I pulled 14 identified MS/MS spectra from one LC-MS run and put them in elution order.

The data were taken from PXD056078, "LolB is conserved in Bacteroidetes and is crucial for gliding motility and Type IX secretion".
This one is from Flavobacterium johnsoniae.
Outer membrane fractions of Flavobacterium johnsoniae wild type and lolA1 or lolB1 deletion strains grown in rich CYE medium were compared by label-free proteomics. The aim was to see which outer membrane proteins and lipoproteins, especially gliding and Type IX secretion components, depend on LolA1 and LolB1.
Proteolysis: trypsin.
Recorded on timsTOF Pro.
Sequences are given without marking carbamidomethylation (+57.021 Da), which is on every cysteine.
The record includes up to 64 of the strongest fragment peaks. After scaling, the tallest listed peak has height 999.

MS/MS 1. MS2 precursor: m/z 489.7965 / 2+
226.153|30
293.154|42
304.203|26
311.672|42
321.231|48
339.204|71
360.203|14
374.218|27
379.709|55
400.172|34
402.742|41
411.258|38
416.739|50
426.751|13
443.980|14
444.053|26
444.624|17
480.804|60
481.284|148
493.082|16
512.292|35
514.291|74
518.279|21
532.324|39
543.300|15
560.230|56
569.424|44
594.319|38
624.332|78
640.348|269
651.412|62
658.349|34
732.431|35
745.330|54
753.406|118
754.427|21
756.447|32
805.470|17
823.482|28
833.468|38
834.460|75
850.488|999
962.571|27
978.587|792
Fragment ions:
226.153 → b2+
311.672 → y5-H2O++
321.231 → b3-H2O+
339.204 → internal PIQ
402.742 → b7++
416.739 → y7-H2O++
481.284 → precursor-NH3++
512.292 → y4+
640.348 → y5+
833.468 → y7-NH3+
850.488 → y7+
978.587 → precursor+
Candidate sequences:
#1 KPIQTVHR (confidence 0.95)
Bonds covered: 5 of 7
Protein match: ATP-dependent DNA helicase RecG (SAMN05444388_11047, A0A1M5SLI4)
Organism: Flavobacterium johnsoniae

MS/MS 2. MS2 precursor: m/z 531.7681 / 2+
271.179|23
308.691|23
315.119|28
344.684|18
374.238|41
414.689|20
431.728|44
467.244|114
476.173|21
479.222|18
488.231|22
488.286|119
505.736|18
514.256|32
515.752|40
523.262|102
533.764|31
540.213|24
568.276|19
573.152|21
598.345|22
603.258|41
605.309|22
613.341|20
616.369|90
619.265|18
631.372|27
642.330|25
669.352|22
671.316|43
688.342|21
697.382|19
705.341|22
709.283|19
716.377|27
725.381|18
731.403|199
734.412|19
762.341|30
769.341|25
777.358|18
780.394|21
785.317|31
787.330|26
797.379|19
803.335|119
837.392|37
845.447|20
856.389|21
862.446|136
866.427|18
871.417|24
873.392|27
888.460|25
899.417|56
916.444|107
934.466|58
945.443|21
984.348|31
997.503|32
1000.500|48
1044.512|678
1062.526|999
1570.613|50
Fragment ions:
308.691 → y5++
374.238 → y3+
431.728 → y7++
467.244 → y8++
488.286 → y4+
523.262 → precursor-NH3++
616.369 → y5+
731.403 → y6+
785.317 → b7-H2O+
803.335 → b7+
862.446 → y7+
916.444 → y8-NH3+
1062.526 → precursor+
Candidate sequences:
#1 EAMDKNNIK (confidence 0.99)
Bonds covered: 7 of 8
Protein match: 3-oxoacyl-[acyl-carrier-protein] synthase-3 (SAMN05444388_101847, A0A1M6PZH4)
Organism: Flavobacterium johnsoniae

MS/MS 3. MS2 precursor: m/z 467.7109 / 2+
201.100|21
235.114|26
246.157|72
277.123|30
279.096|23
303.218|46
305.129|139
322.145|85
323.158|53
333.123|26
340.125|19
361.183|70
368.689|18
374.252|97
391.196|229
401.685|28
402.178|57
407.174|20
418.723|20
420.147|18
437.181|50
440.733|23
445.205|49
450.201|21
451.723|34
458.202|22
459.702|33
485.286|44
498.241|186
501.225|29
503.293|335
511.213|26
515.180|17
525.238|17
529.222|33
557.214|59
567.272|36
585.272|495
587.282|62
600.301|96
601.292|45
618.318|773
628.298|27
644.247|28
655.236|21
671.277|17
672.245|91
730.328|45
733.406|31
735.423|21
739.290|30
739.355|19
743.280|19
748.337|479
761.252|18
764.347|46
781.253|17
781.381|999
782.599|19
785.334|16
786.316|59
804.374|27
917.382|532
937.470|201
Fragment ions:
246.157 → y2+
340.125 → internal SHD
361.183 → y3+
437.181 → b3+
498.241 → y4+
585.272 → y5+
730.328 → y6-H2O+
748.337 → y6+
Candidate sequences:
#1 WYSHDAR (confidence 0.99)
Bonds covered: 5 of 6

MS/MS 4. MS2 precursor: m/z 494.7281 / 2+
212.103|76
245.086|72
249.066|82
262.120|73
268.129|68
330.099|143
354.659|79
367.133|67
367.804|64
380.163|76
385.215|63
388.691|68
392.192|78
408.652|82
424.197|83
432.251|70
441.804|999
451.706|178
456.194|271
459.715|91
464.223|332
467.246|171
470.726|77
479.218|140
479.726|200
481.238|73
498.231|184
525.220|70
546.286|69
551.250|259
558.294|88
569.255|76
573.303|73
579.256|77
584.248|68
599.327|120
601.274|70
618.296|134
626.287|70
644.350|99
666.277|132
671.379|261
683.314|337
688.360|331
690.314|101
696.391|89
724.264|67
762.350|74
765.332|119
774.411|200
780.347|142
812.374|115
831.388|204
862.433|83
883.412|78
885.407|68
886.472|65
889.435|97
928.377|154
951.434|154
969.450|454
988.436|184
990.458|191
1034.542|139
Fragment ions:
367.133 → y3-H2O+
498.231 → y4+
551.250 → y5-H2O+
666.277 → y6-NH3+
683.314 → y6+
812.374 → y7-H2O+
Candidate sequences:
#1 ASFNALHDN (confidence 0.90)
Bonds covered: 2 of 8
Protein match: Short-chain dehydrogenase/reductase SDR (Fjoh_4279, A5FBX8)
Organism: Flavobacterium johnsoniae

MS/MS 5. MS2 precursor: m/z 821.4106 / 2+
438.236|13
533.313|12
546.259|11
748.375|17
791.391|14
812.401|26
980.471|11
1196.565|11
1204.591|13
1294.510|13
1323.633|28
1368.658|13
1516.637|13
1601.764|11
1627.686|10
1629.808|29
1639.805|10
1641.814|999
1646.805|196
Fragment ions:
438.236 → y3+
533.313 → b5+
546.259 → b10++
748.375 → b13++
791.391 → b7+
812.401 → precursor-H2O++
980.471 → y8+
1196.565 → y10+
1204.591 → b11+
1641.814 → precursor+
Candidate sequences:
#1 FGIKSEEADNIYQK (confidence 0.90)
Bonds covered: 7 of 13
Protein match: Glucosamine-6-phosphate deaminase (SAMN05444388_105128, A0A1M5NVX4)
Organism: Flavobacterium johnsoniae

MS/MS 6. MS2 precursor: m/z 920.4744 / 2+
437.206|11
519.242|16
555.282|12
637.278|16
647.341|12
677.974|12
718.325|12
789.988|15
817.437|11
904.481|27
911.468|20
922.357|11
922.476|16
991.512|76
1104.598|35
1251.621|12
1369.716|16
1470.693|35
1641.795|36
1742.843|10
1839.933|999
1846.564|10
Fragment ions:
519.242 → y4+
555.282 → b6-H2O+
647.341 → y5+
817.437 → y7+
904.481 → y8+
911.468 → precursor-H2O++
991.512 → y9+
1104.598 → y10+
1641.795 → y15+
Candidate sequences:
#1 VVGDTTYISSGLKENEK (confidence 0.90)
Bonds covered: 7 of 16

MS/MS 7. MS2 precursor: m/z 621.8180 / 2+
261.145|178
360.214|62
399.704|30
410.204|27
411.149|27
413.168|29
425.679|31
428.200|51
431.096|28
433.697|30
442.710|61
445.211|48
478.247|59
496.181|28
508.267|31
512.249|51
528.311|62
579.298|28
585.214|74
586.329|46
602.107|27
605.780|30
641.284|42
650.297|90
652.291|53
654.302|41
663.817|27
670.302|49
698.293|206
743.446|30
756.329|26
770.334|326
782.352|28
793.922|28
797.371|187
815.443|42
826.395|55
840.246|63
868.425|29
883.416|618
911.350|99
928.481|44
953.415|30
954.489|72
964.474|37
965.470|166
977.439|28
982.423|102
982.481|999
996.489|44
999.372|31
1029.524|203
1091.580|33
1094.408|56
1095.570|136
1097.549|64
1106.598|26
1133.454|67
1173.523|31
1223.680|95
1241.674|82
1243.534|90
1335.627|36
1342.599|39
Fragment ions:
261.145 → y2+
360.214 → y3+
433.697 → b8-NH3++
512.249 → b5+
585.214 → internal PNDEE
641.284 → b6+
770.334 → b7+
883.416 → b8+
954.489 → a9+
964.474 → b9-H2O+
982.481 → b9+
1095.570 → b10+
Candidate sequences:
#1 GKPNDEELVLE (confidence 0.99)
Bonds covered: 6 of 10
Protein match: SSS sodium solute transporter superfamily (Fjoh_2962, A5FFN6)
Organism: Flavobacterium johnsoniae

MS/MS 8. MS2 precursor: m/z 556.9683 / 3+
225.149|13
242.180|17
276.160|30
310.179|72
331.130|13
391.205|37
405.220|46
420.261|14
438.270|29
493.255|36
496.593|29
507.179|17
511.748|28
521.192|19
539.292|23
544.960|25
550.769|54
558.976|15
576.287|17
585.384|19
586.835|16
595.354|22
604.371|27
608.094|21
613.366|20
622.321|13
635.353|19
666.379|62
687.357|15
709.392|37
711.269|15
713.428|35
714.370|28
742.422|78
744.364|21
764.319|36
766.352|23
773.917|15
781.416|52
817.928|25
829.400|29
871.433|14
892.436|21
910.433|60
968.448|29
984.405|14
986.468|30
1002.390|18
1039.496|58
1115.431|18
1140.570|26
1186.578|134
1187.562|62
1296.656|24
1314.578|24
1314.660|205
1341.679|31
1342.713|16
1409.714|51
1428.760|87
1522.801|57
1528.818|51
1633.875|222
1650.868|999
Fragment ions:
310.179 → y2+
391.205 → y6++
420.261 → y3-H2O+
438.270 → y3+
493.255 → b8-H2O++
521.192 → internal FEED
550.769 → b9-H2O++
613.366 → b5-NH3+
666.379 → y5+
714.370 → y11++
742.422 → b6-NH3+
781.416 → y6+
892.436 → y7-H2O+
986.468 → b8-NH3+
1039.496 → y8+
1186.578 → y9+
1296.656 → y10-H2O+
1314.660 → y10+
1341.679 → b11-H2O+
1342.713 → b11-NH3+
1409.714 → y11-H2O+
1522.801 → b12+
Candidate sequences:
#1 QILKFEEDDLKYK (confidence 0.99)
Bonds covered: 9 of 12
Protein match: Outer membrane protein beta-barrel domain-containing protein (SAMN05444388_101116, A0A1M5FVW5)
Organism: Flavobacterium johnsoniae

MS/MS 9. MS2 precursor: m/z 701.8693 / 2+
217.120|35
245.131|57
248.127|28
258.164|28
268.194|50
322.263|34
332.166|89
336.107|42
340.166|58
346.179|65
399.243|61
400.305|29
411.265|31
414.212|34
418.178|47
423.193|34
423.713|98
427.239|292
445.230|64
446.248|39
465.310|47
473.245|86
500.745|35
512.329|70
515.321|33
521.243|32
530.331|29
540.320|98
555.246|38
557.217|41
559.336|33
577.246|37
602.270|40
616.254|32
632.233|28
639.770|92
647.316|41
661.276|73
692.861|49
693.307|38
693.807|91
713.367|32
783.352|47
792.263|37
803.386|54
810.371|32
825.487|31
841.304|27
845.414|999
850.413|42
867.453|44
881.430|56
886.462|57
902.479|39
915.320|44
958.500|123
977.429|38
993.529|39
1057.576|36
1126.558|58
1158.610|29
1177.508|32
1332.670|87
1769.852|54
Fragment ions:
245.131 → b2+
332.166 → internal MTV
346.179 → b3+
411.265 → internal TVLP
414.212 → y4-NH3+
427.239 → b4-H2O+
540.320 → b5-H2O+
647.316 → y6+
692.861 → precursor-H2O++
845.414 → y8+
958.500 → y9+
1057.576 → y10+
1158.610 → y11+
Candidate sequences:
#1 LMTVLPTDTAANR (confidence 0.90)
Bonds covered: 5 of 12
Protein match: Aryl-phospho-beta-D-glucosidase BglC, GH1 family (SAMN05444388_10934, A0A1M5RW75)
Organism: Flavobacterium johnsoniae

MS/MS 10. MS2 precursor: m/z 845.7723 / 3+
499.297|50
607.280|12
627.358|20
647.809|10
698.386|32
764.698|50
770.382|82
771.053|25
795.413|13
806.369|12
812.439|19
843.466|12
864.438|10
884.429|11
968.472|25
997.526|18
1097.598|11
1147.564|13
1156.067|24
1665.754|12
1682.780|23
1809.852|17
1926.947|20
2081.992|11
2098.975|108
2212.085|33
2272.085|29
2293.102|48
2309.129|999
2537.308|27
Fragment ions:
499.297 → y4+
627.358 → y5+
698.386 → y6+
770.382 → y21+++
795.413 → y7-NH3+
812.439 → y7+
968.472 → y18++
997.526 → y9+
2081.992 → y19-NH3+
2098.975 → y19+
2212.085 → y20+
2309.129 → y21+
Candidate sequences:
#1 LIPIYDSNLHDASVNANAQPNIR (confidence 0.90)
Bonds covered: 9 of 22
Protein match: Lipid A deacylase LpxR family protein (SAMN05444388_111132, A0A1M5TH62)
Organism: Flavobacterium johnsoniae

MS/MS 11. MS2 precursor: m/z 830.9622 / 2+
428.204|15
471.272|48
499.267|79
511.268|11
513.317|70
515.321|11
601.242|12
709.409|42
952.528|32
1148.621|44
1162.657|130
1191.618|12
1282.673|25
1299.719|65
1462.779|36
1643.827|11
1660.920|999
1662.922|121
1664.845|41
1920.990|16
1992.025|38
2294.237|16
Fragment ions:
471.272 → a4+
499.267 → b4+
511.268 → internal YHPL
513.317 → y4+
709.409 → b6+
952.528 → y8+
1148.621 → b10+
1162.657 → y10+
1282.673 → y11-NH3+
1299.719 → y11+
1462.779 → y12+
1660.920 → precursor+
Candidate sequences:
#1 VVYHPLPINDPLQR (confidence 0.90)
Bonds covered: 5 of 13
Protein match: UDP-glucuronate decarboxylase (SAMN05444388_101909, A0A1M5HL88)
Organism: Flavobacterium johnsoniae

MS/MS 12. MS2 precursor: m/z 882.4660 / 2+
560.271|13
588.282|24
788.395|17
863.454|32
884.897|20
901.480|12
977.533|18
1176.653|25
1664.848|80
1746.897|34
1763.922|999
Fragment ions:
588.282 → b5+
788.395 → b7+
863.454 → y8+
901.480 → b8+
1176.653 → y11+
1664.848 → y15+
1763.922 → precursor+
Candidate sequences:
#1 VPNNYSIITDLNSVSK (confidence 0.90)
Bonds covered: 4 of 15
Protein match: Aminopeptidase (SAMN05444388_11423, A0A1M5UJM0)
Organism: Flavobacterium johnsoniae

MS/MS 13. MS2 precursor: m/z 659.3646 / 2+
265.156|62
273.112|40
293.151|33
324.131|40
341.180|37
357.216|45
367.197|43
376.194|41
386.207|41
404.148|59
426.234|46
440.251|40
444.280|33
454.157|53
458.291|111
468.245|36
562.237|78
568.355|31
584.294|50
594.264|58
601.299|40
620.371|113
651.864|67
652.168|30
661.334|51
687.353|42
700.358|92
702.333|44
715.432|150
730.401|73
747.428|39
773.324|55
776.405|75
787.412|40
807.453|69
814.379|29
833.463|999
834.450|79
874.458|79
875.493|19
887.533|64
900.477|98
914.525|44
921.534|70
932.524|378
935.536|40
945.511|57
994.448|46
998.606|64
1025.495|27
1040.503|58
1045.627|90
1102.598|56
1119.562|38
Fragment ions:
357.216 → y3-NH3+
386.207 → b4+
468.245 → b5-NH3+
700.358 → b7+
814.379 → b8-NH3+
833.463 → y7+
914.525 → y8-H2O+
932.524 → y8+
1040.503 → b10-H2O+
1045.627 → y9+
Candidate sequences:
#1 TGNIVSQMLNIK (confidence 0.90)
Bonds covered: 4 of 11
Protein match: Uncharacterized protein (SAMN05444388_111123, A0A1M5THH7)
Organism: Flavobacterium johnsoniae

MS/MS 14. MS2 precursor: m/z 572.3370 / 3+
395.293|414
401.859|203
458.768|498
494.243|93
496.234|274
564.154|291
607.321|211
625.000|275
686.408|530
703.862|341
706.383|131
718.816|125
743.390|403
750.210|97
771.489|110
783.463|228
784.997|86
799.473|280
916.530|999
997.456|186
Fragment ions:
458.768 → y8++
494.243 → y4+
607.321 → y5+
686.408 → b6+
706.383 → y6+
771.489 → a7+
799.473 → b7+
916.530 → y8+
Candidate sequences:
#1 (-17.03)-QHKPIVIPIVIDGFR (confidence 0.90)
Bonds covered: 5 of 14